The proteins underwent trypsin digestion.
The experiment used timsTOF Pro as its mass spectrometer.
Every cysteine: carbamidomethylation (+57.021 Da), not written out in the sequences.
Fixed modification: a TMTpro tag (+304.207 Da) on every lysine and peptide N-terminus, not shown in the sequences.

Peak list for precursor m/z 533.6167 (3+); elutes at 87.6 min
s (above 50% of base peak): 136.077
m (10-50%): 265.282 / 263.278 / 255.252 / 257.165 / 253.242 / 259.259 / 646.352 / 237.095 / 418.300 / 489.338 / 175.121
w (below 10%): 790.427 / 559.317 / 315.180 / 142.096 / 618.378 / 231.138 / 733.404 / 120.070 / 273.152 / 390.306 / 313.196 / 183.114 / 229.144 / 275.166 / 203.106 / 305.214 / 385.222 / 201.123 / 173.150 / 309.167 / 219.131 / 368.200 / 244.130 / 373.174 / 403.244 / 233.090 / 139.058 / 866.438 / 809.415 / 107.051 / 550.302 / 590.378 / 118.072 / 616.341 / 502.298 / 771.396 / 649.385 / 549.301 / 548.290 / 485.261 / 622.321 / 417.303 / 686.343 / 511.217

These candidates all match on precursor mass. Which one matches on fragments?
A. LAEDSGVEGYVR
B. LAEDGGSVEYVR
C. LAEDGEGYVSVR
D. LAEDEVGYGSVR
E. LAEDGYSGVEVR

Candidate E, LAEDGYSGVEVR.

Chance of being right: 99%
Annotation: y1 (175.12) | y4 (502.30) | y5 (559.32) | y6 (646.35) | y7 (809.42) | y8 (866.44) | b1 (418.30) | b2 (489.34) | b3 (618.38) | b4 (733.40) | b5 (790.43) | y3-18 (385.22) | a1 (390.31) | a3 (590.38) | SGV internal (244.13) | SGVE internal (373.17) | imm Y (136.08) | cleaved tag (305.21)